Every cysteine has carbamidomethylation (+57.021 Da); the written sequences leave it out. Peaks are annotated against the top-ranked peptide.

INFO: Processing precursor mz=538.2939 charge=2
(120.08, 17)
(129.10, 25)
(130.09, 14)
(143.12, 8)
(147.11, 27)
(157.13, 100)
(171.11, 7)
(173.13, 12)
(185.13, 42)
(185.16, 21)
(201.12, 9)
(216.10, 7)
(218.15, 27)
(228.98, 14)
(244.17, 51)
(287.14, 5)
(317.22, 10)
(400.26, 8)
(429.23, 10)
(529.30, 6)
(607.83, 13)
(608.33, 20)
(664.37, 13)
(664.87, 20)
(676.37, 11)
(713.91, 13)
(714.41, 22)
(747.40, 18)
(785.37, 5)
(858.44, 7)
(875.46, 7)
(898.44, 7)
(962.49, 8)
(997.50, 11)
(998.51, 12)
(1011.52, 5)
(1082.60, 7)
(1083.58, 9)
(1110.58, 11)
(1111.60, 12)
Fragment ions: 147.11 y1, 244.17 y2, 400.26 y4, 529.30 y5, 676.37 y6, 747.40 y7, 875.46 y8, 962.49 y9, 201.12 b2, 129.10 y1-H2O, 130.09 y1-NH3, 858.44 y8-NH3, 429.23 y8-H2O^2, 173.13 a2, 287.14 internal-SQA, 120.08 imm. F
Matches:
#1 LSQAFEGVPK (confidence 99%)
Modifications: none; Molecular formula: C49H78N12O15; Theoretical neutral mass: 1074.5710 Da; Matched intensity: 36%; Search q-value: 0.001; Order not shown by the fragments: G7-V8

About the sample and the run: Sample details: organism: Metallosphaera javensis and Candidatus Micrarchaeota ARM-1; material: whole cells; treatment: co-culture with symbiont ARM-1. Protease used: trypsin. Instrument = Orbitrap Exploris 480; fragmentation = HCD.